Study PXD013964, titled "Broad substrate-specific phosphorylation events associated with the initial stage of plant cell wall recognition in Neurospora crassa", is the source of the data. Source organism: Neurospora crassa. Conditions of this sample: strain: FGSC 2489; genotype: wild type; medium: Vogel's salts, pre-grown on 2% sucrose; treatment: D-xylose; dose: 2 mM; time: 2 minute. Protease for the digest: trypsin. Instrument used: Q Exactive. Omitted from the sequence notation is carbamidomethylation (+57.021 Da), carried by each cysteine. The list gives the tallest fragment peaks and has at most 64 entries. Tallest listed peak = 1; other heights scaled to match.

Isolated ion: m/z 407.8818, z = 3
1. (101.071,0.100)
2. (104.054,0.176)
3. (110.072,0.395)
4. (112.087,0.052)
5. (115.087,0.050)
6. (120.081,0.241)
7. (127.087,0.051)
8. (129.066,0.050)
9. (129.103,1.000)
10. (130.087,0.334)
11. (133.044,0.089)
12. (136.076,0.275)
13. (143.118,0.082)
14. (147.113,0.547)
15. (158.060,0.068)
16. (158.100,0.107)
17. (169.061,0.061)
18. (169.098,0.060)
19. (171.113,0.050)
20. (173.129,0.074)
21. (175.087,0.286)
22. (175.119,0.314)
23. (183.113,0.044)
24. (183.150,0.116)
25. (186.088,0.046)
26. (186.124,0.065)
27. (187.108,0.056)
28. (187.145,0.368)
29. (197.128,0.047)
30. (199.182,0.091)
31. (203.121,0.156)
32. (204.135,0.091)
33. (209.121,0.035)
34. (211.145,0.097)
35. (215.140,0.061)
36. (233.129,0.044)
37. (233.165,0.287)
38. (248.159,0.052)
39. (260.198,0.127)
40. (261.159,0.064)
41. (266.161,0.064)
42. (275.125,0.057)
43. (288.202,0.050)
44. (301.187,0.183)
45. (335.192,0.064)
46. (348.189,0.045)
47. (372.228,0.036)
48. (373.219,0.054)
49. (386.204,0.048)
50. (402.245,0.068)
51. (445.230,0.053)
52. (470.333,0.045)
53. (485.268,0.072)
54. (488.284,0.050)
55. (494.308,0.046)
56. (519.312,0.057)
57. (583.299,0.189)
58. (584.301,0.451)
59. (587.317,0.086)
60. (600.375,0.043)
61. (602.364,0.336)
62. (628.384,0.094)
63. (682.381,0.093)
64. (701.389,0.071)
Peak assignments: 147.113 -> y1, 248.159 -> y2, 335.192 -> y3, 519.312 -> y5, 682.381 -> y6, 129.103 -> y1-H2O, 130.087 -> y1-NH3, 203.121 -> a2, 348.189 -> int. YAI, 104.054 -> M immonium, 110.072 -> H immonium, 136.076 -> Y immonium
Ranked matches:
#1 MVTAHYAISTK 0.98
Elemental formula: C54H88N14O16S; Calculated monoisotopic mass: 1220.6223 Da; Precursor mass error: +1.0 ppm; Share of listed intensity explained: 37%; Backbone bonds with an ion: 5 of 10; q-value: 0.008; Protein: Protein bli-3 (bli-3, Q01358)